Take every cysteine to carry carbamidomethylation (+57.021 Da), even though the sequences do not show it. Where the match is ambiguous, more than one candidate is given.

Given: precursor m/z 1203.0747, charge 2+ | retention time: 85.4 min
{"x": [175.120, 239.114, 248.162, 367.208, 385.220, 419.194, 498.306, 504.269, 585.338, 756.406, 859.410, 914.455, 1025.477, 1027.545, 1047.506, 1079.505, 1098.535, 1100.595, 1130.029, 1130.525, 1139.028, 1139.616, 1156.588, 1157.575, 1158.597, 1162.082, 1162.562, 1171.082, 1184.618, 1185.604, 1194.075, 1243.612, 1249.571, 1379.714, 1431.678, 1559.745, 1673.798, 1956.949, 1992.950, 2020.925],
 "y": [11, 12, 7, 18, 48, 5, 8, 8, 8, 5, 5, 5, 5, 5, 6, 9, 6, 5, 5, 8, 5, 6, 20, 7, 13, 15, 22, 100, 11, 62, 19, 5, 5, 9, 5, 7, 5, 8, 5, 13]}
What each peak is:
| m/z | ion |
|---|---|
| 248.162 | y2 +TK |
| 385.220 | y3 +H |
| 498.306 | y4 +I |
| 585.338 | y5 +S |
| 1249.571 | y11 |
| 1025.477 | y18^2 |
| 914.455 | b8 |
| 1027.545 | b9 +L |
| 1156.588 | b10 +E |
| 1243.612 | b11 +S |
| 1431.678 | b13 +GM |
| 1559.745 | b14 +Q |
| 1673.798 | b15 +N |
| 2020.925 | b18 +M[+15.9949]SI |
| 1079.505 | b19^2 +H |
| 1130.029 | b20^2 +T |
| 367.208 | y3-H2O |
| 1098.535 | y10-CH4SO |
| 859.410 | y15-NH3^2 |
| 1956.949 | b18-CH4SO |
| 1992.950 | a18 |
| 1171.082 | prec-CH4SO^2 |
| 1194.075 | prec-H2O^2 |
| 1130.525 | b20^2 13C |
Top hit: LLEGEESRLESGMQNM[+15.9949]SIHTK 0.98
Modified residues: oxidation on M16 | Formula: C98H165N29O37S2 | Share of listed intensity explained: 62% | From protein: Keratin, type II cytoskeletal 8 (KRT8, P05787) | Location: 394-414

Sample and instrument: The biological material was derived from Homo sapiens. The protease used was trypsin. Ion dissociation was performed by HCD.